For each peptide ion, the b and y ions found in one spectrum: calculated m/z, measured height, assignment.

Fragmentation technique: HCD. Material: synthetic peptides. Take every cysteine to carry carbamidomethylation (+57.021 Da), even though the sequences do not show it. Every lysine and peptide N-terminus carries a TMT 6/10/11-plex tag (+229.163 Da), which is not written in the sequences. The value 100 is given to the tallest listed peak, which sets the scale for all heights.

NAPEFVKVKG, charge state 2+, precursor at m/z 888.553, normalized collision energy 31
344.213 | 54 b1; 415.250 | 100 b2; 433.297 | 27 y2; 532.366 | 14 y3
568.384 | 11 y6++; 622.874 | 13 b7++; 641.346 | 16 b4; 672.408 | 12 b8++
681.431 | 51 y8++; 716.950 | 26 y9++; 788.414 | 16 b5; 851.037 | 57 b9++
887.482 | 18 b6; 988.692 | 6 y5; 1135.760 | 13 y6; 1244.740 | 8 b7
1343.809 | 7 b8; 1361.856 | 45 y8

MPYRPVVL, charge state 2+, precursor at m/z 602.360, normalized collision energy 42
132.102 | 4 y1; 231.170 | 23 y2; 361.211 | 100 b1; 389.218 | 21 b4++
427.292 | 11 y4; 437.744 | 3 b5++; 458.263 | 8 b2; 487.278 | 7 b6++
536.812 | 3 b7++; 583.393 | 4 y5; 621.327 | 19 b3; 746.456 | 2 y6
777.428 | 1 b4; 843.509 | 34 y7

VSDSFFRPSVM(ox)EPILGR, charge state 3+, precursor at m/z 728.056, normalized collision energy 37
175.119 | 56 y1; 232.140 | 12 y2; 329.239 | 31 b1; 345.224 | 9 y3
416.271 | 9 b2; 531.298 | 100 b3; 534.787 | 62 b7++; 555.361 | 100 y5
557.800 | 6 y10++; 618.330 | 41 b4; 626.830 | 9 b9++; 676.364 | 22 b10++
684.404 | 16 y6; 749.882 | 6 b11++; 765.398 | 56 b5; 782.919 | 56 y13++
814.403 | 25 b12++; 826.435 | 12 y14++; 831.439 | 22 y7; 862.929 | 6 b13++
912.466 | 19 b6; 919.471 | 9 b14++; 927.464 | 3 y16++; 930.508 | 9 y8
1004.524 | 3 b16++; 1114.593 | 9 y10

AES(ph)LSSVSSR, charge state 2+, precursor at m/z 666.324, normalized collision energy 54
175.119 | 100 y1; 262.151 | 16 y2; 301.207 | 47 b1; 349.183 | 10 y3
430.250 | 41 b2; 448.251 | 7 y4; 535.283 | 4 y5

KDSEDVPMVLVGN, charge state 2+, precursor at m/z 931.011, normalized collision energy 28
133.061 | 1 y1; 190.082 | 3 y2; 289.151 | 3 y3; 402.235 | 4 y4
501.303 | 2 y5; 566.816 | 14 b6++; 615.343 | 5 b7++; 680.863 | 30 b8++
702.455 | 3 b2; 729.396 | 6 y7; 730.397 | 79 b9++; 786.939 | 100 b10++
828.465 | 2 y8; 836.473 | 34 b11++; 864.984 | 13 b12++; 1033.557 | 8 b5
1132.625 | 16 b6; 1360.718 | 3 b8; 1459.787 | 4 b9; 1572.871 | 2 b10

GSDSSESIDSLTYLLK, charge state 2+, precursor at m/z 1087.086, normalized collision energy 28
287.192 | 5 b1; 374.224 | 4 b2; 376.276 | 78 y1; 489.251 | 100 b3
489.360 | 45 y2; 576.283 | 11 b4; 602.444 | 25 y3; 663.315 | 8 b5
765.507 | 23 y4; 792.357 | 34 b6; 866.555 | 27 y5; 879.389 | 17 b7
979.639 | 9 y6; 992.473 | 20 b8; 1066.671 | 83 y7; 1107.500 | 92 b9
1181.698 | 24 y8; 1194.532 | 9 b10; 1294.782 | 6 y9; 1307.616 | 15 b11
1381.814 | 20 y10; 1408.664 | 11 b12; 1571.727 | 8 b13; 1597.889 | 5 y12
1684.921 | 30 y13; 1797.896 | 9 b15

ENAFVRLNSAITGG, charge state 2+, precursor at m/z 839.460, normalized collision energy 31
234.108 | 32 y3; 347.193 | 7 y4; 530.311 | 8 b7++; 544.293 | 11 b3
587.333 | 13 b8++; 630.849 | 26 b9++; 666.367 | 79 b10++; 691.361 | 18 b4
722.909 | 100 b11++; 773.433 | 76 b12++; 790.430 | 23 b5; 801.944 | 38 b13++
888.490 | 11 y9; 1134.627 | 8 y11; 1331.727 | 7 b10; 1444.811 | 9 b11

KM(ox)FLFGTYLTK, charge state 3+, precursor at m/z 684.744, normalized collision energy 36
294.218 | 13 b1++; 367.735 | 10 b2++; 376.276 | 54 y1; 441.270 | 28 b3++
477.323 | 100 y2; 497.812 | 38 b4++; 571.346 | 19 b5++; 587.428 | 8 b1
590.407 | 62 y3; 599.857 | 14 b6++; 650.380 | 19 b7++; 731.912 | 10 b8++
734.464 | 2 b2; 753.471 | 33 y4; 788.454 | 4 b9++; 838.978 | 2 b10++
854.518 | 13 y5; 881.532 | 3 b3; 911.540 | 35 y6; 994.616 | 2 b4
1058.608 | 23 y7; 1141.684 | 1 b5; 1171.692 | 6 y8; 1198.706 | 1 b6
1299.754 | 1 b7; 1318.761 | 3 y9

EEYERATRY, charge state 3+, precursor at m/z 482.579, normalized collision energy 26
479.741 | 67 y7++; 488.255 | 100 b2; 510.267 | 33 y4; 651.319 | 33 b3

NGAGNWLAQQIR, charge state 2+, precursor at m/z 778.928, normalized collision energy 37
175.119 | 86 y1; 288.203 | 17 y2; 344.213 | 58 b1; 401.235 | 37 b2
416.262 | 14 y3; 457.764 | 1 y7++; 472.272 | 37 b3; 529.293 | 20 b4
544.320 | 16 y4; 615.357 | 42 y5; 643.336 | 100 b5; 728.441 | 26 y6
829.415 | 99 b6; 914.521 | 32 y7; 942.500 | 61 b7; 1013.537 | 45 b8
1028.564 | 11 y8; 1085.585 | 36 y9; 1141.595 | 24 b9; 1156.622 | 18 y10
1213.644 | 51 y11; 1269.654 | 12 b10

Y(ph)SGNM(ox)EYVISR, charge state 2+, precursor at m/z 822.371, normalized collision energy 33
175.119 | 100 y1; 262.151 | 70 y2; 375.235 | 53 y3; 473.200 | 71 b1
474.303 | 39 y4; 560.232 | 22 b2; 617.253 | 19 b3; 637.367 | 74 y5
731.296 | 41 b4; 766.409 | 31 y6; 878.332 | 10 b5; 913.445 | 8 y7
1007.374 | 42 b6; 1027.488 | 8 y8; 1084.509 | 7 y9; 1170.438 | 22 b7
1171.541 | 20 y10; 1269.506 | 29 b8; 1382.590 | 10 b9; 1469.622 | 9 b10

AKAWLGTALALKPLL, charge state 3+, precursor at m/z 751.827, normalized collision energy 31
342.239 | 37 y3; 365.255 | 6 b3++; 458.294 | 37 b4++; 514.836 | 51 b5++
543.347 | 17 b6++; 593.871 | 46 b7++; 629.390 | 100 b8++; 685.932 | 89 b9++
699.497 | 40 y4; 721.450 | 83 b10++; 777.992 | 26 b11++; 812.581 | 31 y5
883.618 | 46 y6; 956.621 | 60 b12++; 996.702 | 20 y7; 1028.666 | 6 b5
1067.739 | 9 y8; 1225.808 | 11 y10